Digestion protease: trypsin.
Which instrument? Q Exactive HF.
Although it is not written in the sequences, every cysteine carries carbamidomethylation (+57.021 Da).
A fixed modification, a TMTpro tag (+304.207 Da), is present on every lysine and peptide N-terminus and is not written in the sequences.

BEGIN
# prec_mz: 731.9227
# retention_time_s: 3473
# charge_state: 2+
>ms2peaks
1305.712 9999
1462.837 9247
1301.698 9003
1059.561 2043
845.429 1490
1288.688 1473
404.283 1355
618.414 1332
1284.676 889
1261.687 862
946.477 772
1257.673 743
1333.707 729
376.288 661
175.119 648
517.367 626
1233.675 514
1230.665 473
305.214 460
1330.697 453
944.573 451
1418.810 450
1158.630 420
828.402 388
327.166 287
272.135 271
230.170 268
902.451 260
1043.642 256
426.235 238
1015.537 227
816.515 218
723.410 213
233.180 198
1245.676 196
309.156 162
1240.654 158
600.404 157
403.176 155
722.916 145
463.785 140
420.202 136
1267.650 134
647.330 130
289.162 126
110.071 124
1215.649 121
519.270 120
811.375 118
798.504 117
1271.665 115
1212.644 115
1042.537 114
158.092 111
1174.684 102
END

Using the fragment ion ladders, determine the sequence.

The precursor, m/z 731.9227 with charge state 2+, has neutral mass 1461.831 Da.

The y series is read from the C-terminus and starts from water plus a proton (19.018):
y1 175.119: +156.101 = R
y2 289.162: +114.043 = N
y3 420.202: +131.040 = M
y4 519.270: +99.068 = V
y5 647.330: +128.060 = Q
y7 845.429: +198.099 = a gap that fits P + T (order open)
y8 946.477: +101.048 = T
y9 1059.561: +113.084 = L/I
Step from the final y ion to the whole peptide (MH+): 403.28 = V with the terminal +304.21

b series from the N-terminal end, starting value H+ (1.007):
b1 404.283: +403.276 = V with the terminal +304.21
b2 517.367: +113.084 = L/I
b3 618.414: +101.047 = T
b5 816.515: +198.101 = a gap that fits P + T (order open)
b6 944.573: +128.058 = Q
b7 1043.642: +99.069 = V
b8 1174.684: +131.042 = M
Beyond the last b ion, up to the whole peptide (MH+, less water): 270.14 = a gap that fits N + R (order open)

Result: VLT{198.101}QVMNR, incomplete where a mass is shown. L = Leu or Ile.

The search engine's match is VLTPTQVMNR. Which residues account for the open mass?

198.101 Da is PT, whose residues add up to 198.100.
The whole peptide comes to 1461.830 Da, against 1461.831 measured.

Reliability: 99%
Fragment annotation:
m/z 158.092: y1-17
m/z 175.119: y1
m/z 272.135: y2-17
m/z 289.162: y2
m/z 305.214: tag ion
m/z 309.156: internal PTQ-18
m/z 327.166: internal PTQ
m/z 376.288: a1
m/z 403.176: y3-17
m/z 404.283: b1
m/z 420.202: y3
m/z 426.235: internal PTQV
m/z 517.367: b2
m/z 519.270: y4
m/z 600.404: b3-18
m/z 618.414: b3
m/z 647.330: y5
m/z 722.916: p-18^2
m/z 723.410: p-17^2
m/z 798.504: b5-18
m/z 816.515: b5
m/z 828.402: y7-17
m/z 845.429: y7
m/z 944.573: b6
m/z 946.477: y8
m/z 1042.537: y9-17
m/z 1043.642: b7
m/z 1059.561: y9
m/z 1174.684: b8
m/z 1462.837: p